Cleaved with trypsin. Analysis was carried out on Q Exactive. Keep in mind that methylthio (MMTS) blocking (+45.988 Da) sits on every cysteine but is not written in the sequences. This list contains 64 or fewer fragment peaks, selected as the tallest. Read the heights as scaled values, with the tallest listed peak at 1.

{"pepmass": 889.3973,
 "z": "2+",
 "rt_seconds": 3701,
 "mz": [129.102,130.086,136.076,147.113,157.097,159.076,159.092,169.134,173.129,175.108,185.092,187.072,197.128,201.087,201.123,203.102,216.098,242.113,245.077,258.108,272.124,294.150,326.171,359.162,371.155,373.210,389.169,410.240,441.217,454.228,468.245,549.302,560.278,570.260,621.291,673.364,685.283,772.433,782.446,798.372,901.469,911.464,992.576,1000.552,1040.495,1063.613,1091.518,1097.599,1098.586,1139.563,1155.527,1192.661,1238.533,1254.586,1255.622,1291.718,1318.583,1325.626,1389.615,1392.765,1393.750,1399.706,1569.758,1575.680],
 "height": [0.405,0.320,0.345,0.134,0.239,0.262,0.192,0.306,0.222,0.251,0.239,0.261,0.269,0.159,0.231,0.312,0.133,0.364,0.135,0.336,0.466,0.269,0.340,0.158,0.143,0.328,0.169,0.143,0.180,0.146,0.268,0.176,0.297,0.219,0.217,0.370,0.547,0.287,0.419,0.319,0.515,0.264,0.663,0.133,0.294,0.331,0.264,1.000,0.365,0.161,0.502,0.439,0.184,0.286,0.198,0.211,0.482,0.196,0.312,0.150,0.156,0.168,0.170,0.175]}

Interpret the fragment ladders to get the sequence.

Precursor neutral mass is 1776.780 Da (m/z 889.3973, charge state 2+).

The y ions, taken from the C-terminus, build up from water plus a proton (19.018):
y1 147.113: +128.095 = K
y2 294.150: +147.037 = M(+15.99)
y3 441.217: +147.067 = F
y4 570.260: +129.043 = E
y5 685.283: +115.023 = D
y6 798.372: +113.089 = L/I
y7 911.464: +113.092 = L/I
y8 1040.495: +129.031 = E
y9 1155.527: +115.032 = D
y10 1318.583: +163.056 = Y
y11 1389.615: +71.032 = A
y? 1575.680: +186.065 = perhaps W, or A + D, or E + G (order unknown)
Final y -> MH+: 202.11 = a gap consistent with T + T

b ladder, starting at 1.007 for a proton, read from the N-terminus:
b2 203.102: +202.095 = perhaps A + M, or T + T (order unknown)
b? 389.169: +186.067 = perhaps W, or A + D, or E + G (order unknown)

From these steps alone: {202.095}{186.067}AYDELLDEFM[Oxidation]K. Leu and Ile weigh the same, so both are written L.

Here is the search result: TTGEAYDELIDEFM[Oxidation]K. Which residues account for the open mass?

The gap of 202.095 is TT, calculated 202.095.
The gap of 186.067 is GE, calculated 186.064.
Its calculated mass is 1776.776 Da, and the precursor gives 1776.780.

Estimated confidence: confident, 99%
Ion assignments:
ion	m/z
y1-H2O	129.10
y1-NH3	130.09
imm Y	136.08
y1	147.11
a2	175.11
b2-H2O	185.09
b2	203.10
b3-H2O	242.11
int GEA	258.11
y2	294.15
b4-H2O	371.16
b4	389.17
y3	441.22
y4	570.26
y5-CH4SO	621.29
y5	685.28
y6	798.37
y7	911.46
y8	1040.50
y9-CH4SO	1091.52
y9	1155.53
y10-CH4SO	1254.59
y10	1318.58
y11-CH4SO	1325.63
y11	1389.62
y13	1575.68
Probably mixed in: DGVLTVEAPLPALGAPEK, charge 2, m/z 888.99; its peaks: b3 272.12, y3 373.21, y8 782.45, y10 992.58, y11 1063.61, y12 1192.66, y13 1291.72, y14 1392.77